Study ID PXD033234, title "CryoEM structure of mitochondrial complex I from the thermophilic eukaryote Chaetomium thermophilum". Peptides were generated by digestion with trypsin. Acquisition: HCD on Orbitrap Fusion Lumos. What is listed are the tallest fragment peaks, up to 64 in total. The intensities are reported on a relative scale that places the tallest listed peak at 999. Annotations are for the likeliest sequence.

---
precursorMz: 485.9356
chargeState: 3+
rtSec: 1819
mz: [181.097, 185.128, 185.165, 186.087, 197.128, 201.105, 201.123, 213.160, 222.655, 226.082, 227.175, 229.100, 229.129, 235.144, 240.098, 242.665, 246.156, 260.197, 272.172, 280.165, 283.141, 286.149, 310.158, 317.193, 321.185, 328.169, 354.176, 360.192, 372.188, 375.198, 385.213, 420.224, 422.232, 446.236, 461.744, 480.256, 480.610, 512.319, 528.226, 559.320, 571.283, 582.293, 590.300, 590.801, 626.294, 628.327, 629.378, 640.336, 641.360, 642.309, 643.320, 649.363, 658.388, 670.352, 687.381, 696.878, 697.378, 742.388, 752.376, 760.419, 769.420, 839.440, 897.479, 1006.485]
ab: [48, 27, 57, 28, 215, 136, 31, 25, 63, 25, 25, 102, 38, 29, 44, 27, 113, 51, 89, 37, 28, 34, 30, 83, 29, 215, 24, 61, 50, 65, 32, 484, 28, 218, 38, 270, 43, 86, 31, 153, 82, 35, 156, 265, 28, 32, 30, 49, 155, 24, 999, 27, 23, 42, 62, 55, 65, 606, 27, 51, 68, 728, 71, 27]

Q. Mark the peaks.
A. 246.156 = y2 +AR | 375.198 = y3 +E | 446.236 = y4 +A | 559.320 = y5 +L | 280.165 = y5++ | 687.381 = y6 +Q | 512.319 = b4 | 641.360 = b5 +E | 321.185 = b5++ | 769.420 = b6 +Q | 385.213 = b6++ | 897.479 = b7 +Q | 229.129 = y2-NH3 | 670.352 = y6-NH3 | 480.256 = prec-NH3+++

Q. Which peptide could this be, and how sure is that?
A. LRELEQQLAEAR (prob. 0.99)

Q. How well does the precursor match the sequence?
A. The computed m/z is 485.9353; the error is therefore +0.6 ppm.

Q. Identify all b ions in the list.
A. b4, b5, b6 and b7.

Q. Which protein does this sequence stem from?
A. Putative cell fusion protein (CTHT_0014600, G0S1S1, Chaetomium thermophilum), residues 1163 to 1174.

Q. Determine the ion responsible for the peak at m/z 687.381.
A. m/z 687.381, ion y6, the last 6 residues (QLAEAR), charge 1+.